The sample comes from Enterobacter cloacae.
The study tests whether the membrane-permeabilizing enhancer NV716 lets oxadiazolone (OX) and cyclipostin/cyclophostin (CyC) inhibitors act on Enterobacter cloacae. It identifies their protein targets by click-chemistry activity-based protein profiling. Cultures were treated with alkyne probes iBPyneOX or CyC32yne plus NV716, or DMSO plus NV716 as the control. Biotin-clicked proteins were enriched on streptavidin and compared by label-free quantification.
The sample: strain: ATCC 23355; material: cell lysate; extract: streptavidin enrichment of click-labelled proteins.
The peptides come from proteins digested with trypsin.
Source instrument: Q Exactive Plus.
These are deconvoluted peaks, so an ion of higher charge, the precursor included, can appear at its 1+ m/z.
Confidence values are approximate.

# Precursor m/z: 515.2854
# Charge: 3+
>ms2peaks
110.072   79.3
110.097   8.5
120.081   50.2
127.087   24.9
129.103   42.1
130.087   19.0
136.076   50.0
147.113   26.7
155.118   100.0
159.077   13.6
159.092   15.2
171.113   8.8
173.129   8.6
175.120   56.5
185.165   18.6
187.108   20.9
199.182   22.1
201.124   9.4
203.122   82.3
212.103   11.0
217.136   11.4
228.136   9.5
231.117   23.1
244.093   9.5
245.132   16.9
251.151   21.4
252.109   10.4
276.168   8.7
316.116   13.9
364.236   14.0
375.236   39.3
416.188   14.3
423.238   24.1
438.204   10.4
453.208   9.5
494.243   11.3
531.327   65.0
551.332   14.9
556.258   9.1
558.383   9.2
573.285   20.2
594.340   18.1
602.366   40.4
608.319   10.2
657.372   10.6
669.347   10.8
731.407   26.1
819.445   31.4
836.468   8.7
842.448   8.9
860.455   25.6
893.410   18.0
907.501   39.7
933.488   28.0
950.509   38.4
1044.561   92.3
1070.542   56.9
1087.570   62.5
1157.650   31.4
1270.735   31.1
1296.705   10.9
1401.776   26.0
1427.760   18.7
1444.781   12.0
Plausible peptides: no confident match
Neutral mass: 1542.834 Da